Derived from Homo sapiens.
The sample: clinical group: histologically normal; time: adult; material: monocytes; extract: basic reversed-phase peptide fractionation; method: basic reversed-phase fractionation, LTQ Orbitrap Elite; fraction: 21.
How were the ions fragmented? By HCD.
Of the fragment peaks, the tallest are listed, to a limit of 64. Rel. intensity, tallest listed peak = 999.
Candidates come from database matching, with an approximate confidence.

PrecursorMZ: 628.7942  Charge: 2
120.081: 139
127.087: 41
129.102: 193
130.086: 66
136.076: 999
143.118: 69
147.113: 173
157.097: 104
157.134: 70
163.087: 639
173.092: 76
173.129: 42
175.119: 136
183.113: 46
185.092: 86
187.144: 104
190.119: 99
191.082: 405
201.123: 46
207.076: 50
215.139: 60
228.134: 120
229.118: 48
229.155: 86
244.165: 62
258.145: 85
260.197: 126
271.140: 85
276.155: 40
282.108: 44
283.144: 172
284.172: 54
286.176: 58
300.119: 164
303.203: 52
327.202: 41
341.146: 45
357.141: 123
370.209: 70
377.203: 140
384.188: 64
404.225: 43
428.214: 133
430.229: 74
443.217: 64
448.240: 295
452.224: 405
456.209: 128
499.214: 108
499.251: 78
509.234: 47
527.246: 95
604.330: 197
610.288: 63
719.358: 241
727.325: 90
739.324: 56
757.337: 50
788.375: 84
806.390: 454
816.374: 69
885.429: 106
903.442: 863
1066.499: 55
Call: (carb)-FYPSDGVATEK, probability 99%
Share of listed intensity explained: 73%
Cleavages seen: 9 of 10
Protein match: Transketolase (TKT, P29401)
Residues: 446-456
Taxon: Homo sapiens
Observed mass: 1255.574 Da
Peak identities:
120.081: 139 (imm(F))
127.087: 41 (none)
129.102: 193 (y1-H2O)
130.086: 66 (y1-NH3)
136.076: 999 (imm(Y))
143.118: 69 (none)
147.113: 173 (y1)
157.097: 104 (int. GV)
157.134: 70 (none)
163.087: 639 (a1)
173.092: 76 (int. AT)
173.129: 42 (none)
175.119: 136 (none)
183.113: 46 (none)
185.092: 86 (int. PS)
187.144: 104 (none)
190.119: 99 (none)
191.082: 405 (b1)
201.123: 46 (none)
207.076: 50 (none)
215.139: 60 (none)
228.134: 120 (int. GVA)
229.118: 48 (none)
229.155: 86 (none)
244.165: 62 (none)
258.145: 85 (y2-H2O)
260.197: 126 (none)
271.140: 85 (none)
276.155: 40 (y2)
282.108: 44 (int. PSD-H2O)
283.144: 172 (none)
284.172: 54 (none)
286.176: 58 (none)
300.119: 164 (int. PSD)
303.203: 52 (none)
327.202: 41 (none)
341.146: 45 (none)
357.141: 123 (int. PSDG)
370.209: 70 (none)
377.203: 140 (y3)
384.188: 64 (none)
404.225: 43 (none)
428.214: 133 (none)
430.229: 74 (y4-H2O)
443.217: 64 (y9-H2O++)
448.240: 295 (y4)
452.224: 405 (y9++)
456.209: 128 (int. PSDGV)
499.214: 108 (none)
499.251: 78 (none)
509.234: 47 (none)
527.246: 95 (int. PSDGVA)
604.330: 197 (y6)
610.288: 63 (none)
719.358: 241 (y7)
727.325: 90 (none)
739.324: 56 (none)
757.337: 50 (none)
788.375: 84 (y8-H2O)
806.390: 454 (y8)
816.374: 69 (none)
885.429: 106 (y9-H2O)
903.442: 863 (y9)
1066.499: 55 (y10)